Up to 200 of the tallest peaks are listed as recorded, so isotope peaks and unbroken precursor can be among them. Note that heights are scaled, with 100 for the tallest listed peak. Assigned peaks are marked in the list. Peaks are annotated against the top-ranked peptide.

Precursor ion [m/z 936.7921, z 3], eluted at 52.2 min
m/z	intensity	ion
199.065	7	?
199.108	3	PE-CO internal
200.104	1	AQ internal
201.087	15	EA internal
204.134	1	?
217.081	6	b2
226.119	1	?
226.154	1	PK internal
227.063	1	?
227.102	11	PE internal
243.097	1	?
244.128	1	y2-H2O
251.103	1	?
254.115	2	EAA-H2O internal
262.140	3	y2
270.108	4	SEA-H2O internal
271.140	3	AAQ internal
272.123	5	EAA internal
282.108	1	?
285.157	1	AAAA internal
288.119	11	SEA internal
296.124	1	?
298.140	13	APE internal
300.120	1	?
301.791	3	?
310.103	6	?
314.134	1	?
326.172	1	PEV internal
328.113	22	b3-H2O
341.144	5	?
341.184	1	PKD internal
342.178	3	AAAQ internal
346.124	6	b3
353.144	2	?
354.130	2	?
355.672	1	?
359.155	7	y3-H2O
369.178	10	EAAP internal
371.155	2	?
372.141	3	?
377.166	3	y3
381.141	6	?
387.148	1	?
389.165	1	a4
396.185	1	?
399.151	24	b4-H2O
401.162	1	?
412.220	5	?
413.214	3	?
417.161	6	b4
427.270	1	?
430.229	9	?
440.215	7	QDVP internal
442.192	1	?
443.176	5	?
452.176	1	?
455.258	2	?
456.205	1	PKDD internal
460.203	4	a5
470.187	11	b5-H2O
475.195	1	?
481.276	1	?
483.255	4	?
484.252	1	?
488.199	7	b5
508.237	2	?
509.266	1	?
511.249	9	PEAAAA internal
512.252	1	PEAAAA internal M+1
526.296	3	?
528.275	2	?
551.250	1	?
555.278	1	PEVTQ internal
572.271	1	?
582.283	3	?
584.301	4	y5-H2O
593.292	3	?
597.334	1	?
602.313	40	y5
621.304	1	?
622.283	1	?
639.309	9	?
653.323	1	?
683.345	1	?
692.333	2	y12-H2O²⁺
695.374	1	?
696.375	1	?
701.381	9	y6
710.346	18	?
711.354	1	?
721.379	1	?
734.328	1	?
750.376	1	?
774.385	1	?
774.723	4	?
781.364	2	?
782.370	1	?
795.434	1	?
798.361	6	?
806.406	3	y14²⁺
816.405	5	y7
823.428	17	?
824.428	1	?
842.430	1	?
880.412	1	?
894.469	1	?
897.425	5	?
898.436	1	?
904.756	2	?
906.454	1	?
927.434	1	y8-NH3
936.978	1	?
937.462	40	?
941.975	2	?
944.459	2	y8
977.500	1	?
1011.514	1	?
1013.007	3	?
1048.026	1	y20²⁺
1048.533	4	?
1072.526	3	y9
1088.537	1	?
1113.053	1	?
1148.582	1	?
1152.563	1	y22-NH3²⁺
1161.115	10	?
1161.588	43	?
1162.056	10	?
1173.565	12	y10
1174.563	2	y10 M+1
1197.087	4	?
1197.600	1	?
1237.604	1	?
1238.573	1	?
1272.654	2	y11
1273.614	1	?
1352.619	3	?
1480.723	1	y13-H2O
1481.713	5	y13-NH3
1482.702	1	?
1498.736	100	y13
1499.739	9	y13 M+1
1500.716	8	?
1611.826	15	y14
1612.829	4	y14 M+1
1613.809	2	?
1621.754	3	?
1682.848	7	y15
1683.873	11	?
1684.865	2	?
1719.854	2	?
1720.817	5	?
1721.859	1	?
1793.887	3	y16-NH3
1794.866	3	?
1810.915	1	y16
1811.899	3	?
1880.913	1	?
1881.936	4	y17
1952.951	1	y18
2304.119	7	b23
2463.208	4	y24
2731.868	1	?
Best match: ESEAAPEAAAAQALPEVTQQDVPKDDK
Chance of being right: 99%
Modifications: none; Molecular formula: C118H190N32O47; Calculated monoisotopic mass: 2807.3461 Da; Precursor mass error: +3.0 ppm; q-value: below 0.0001; Species: Sordaria macrospora; Neutral mass: 2807.354 Da; Order not fixed by the main ion series: E1-S2, P6-E7, P15-E16, D26-K27

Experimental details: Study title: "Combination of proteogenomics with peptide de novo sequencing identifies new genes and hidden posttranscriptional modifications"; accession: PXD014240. Biological source: Sordaria macrospora. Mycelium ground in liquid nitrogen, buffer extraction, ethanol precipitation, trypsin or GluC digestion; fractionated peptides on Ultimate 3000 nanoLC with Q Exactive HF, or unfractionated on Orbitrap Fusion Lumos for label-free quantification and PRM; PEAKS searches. Experimental condition: strain: R19027 (wild type); genotype: wild type; genome: PRJNA391581; material: mycelium; time: 7 days; medium: BMM liquid medium; method: trypsin digestion, pH 8. The proteins underwent trypsin digestion.